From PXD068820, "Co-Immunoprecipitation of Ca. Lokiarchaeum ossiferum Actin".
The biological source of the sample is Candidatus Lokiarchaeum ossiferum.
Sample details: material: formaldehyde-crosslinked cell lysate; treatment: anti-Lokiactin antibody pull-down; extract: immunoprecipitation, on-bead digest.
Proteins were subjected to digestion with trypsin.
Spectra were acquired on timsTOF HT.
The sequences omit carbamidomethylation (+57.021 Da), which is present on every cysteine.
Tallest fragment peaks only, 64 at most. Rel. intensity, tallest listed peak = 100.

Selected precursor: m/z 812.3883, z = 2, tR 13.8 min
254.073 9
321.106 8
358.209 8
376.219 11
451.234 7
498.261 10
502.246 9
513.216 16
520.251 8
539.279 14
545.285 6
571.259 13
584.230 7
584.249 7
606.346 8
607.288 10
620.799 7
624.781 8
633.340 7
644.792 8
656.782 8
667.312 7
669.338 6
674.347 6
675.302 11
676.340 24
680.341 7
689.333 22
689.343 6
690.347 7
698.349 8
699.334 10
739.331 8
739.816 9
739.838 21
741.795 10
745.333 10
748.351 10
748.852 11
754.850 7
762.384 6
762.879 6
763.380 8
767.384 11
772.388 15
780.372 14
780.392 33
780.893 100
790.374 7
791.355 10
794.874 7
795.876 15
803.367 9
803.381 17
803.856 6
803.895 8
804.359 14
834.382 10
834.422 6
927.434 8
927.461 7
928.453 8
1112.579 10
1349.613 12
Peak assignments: y3-H2O (358.209); y3 (376.219); internal-LHNH (502.246); b4 (513.216); b5-CH4SO (520.251); y4 (539.279); b5 (584.249); y10++ (620.799); b10++ (624.781); b11++ (675.302); y5 (676.340); y11-H2O++ (680.341); y11++ (689.333); b12++ (739.331); y6-H2O (772.388); y6 (790.374); parent-H2O++ (803.381); parent-NH3++ (803.856); b7 (834.382); y7 (927.434); b11 (1349.613)
Candidates:
1) VM(+15.99)HEALHNHYTQK	0.99
PTMs: oxidation on M2
Elemental formula: C70H106N22O21S
Calculated monoisotopic mass: 1622.7624 Da
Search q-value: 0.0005
Termini: one end was not made by the enzyme